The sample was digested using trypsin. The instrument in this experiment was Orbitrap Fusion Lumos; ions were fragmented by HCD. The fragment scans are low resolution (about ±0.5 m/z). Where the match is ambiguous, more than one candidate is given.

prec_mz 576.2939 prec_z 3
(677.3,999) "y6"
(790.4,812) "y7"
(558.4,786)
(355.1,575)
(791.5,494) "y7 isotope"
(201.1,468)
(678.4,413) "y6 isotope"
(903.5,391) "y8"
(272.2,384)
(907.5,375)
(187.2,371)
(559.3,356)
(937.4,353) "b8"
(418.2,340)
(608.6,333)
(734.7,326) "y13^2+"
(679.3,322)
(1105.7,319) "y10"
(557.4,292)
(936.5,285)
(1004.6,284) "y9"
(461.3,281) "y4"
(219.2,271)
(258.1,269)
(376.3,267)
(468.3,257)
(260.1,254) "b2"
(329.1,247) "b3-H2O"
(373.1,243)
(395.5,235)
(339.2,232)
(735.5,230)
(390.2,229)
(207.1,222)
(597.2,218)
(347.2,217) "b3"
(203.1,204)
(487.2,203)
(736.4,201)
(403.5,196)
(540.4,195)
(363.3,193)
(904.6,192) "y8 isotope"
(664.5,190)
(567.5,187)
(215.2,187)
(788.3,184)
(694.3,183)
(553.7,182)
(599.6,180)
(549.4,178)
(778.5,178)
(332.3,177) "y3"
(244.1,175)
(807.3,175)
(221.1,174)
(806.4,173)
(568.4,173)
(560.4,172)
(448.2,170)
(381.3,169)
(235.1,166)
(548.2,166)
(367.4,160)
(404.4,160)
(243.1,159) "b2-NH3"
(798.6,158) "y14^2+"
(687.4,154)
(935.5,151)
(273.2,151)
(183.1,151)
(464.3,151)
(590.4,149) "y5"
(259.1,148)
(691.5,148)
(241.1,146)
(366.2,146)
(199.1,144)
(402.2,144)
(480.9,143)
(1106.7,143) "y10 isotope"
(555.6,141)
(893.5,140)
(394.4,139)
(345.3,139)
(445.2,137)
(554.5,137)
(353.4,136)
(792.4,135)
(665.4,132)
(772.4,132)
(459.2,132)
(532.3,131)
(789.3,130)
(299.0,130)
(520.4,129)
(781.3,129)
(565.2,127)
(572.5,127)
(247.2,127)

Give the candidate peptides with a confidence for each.
MQSFQTTLISEEGKK - secure